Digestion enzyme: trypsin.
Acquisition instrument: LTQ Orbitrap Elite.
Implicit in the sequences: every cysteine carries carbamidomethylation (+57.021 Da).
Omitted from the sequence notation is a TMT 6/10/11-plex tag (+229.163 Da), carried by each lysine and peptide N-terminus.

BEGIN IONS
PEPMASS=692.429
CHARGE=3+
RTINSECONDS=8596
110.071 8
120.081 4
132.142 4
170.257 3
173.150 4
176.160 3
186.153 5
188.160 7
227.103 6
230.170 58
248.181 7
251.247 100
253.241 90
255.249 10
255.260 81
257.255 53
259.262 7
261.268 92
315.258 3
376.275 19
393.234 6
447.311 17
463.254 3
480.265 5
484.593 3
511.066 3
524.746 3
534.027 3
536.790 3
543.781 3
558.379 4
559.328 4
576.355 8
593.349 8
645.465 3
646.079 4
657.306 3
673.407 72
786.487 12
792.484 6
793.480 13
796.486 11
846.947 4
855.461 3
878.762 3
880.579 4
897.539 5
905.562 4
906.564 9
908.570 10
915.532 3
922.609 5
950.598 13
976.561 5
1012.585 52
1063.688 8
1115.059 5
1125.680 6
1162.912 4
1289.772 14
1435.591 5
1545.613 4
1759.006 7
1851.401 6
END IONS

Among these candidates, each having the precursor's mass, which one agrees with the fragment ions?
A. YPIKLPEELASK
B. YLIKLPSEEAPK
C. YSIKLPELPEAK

Select C (YSIKLPELPEAK). In terms of matched b and y ions, the counts are 2 for A, 3 for B and 14 for C.

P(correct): 99%
Fragment assignments: 230.17 = intact tag; 376.28 = y1; 393.23 = b1; 447.31 = y2; 480.27 = b2; 558.38 = int. SIK; 559.33 = y3-NH3; 576.36 = y3; 593.35 = b3; 673.41 = y4; 786.49 = y5; 915.53 = y6; 922.61 = a4; 950.60 = b4; 1012.59 = y7; 1063.69 = b5; 1125.68 = y8; 1289.77 = b7